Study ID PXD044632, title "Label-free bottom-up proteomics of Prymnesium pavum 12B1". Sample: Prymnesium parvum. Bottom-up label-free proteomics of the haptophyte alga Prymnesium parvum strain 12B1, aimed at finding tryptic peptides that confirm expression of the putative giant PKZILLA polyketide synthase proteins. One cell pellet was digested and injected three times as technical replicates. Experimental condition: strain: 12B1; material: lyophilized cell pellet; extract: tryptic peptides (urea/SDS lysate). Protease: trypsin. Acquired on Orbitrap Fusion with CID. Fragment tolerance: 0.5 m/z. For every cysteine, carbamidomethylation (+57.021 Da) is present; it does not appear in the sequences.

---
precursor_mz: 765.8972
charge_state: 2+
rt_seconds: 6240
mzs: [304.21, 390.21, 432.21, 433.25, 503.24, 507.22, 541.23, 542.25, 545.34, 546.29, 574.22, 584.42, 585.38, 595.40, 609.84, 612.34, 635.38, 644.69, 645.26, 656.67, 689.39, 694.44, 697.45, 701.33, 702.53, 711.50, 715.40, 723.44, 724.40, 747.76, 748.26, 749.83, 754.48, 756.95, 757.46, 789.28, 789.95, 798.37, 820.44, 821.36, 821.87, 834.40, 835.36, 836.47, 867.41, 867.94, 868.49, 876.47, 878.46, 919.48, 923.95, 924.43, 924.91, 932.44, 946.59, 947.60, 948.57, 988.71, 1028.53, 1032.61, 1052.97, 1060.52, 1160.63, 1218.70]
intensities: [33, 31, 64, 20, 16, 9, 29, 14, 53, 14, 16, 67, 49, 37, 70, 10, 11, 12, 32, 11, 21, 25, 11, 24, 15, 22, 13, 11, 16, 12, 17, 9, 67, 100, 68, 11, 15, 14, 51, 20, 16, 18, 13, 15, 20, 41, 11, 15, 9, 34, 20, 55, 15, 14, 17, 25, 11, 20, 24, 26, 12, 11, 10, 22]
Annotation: {"390.21": "y3", "503.24": "y4", "574.22": "y5", "595.40": "b5-NH3", "612.34": "b5", "689.39": "y6", "694.44": "b6-NH3", "711.50": "b6", "756.95": "p-H2O++", "820.44": "y7", "821.36": "y7 isotope", "919.48": "y8", "1028.53": "b9", "1032.61": "y9", "1160.63": "y10"}
Matches:
  QELQLVMDAISQR | secure, 99%
Modifications: none
Elemental formula: C64H111N19O22S
Theoretical neutral mass: 1529.7872 Da
Mass error: -4.8 ppm
Share of listed intensity explained: 27%
Bond coverage: 8 of 12
From protein: Uncharacterized protein (AB1Y20_005325, A0AB34J5M3)
Residues: 660-672
Observed mass: 1529.780 Da
Stretches of unproven order: Q1-L3, S11-R13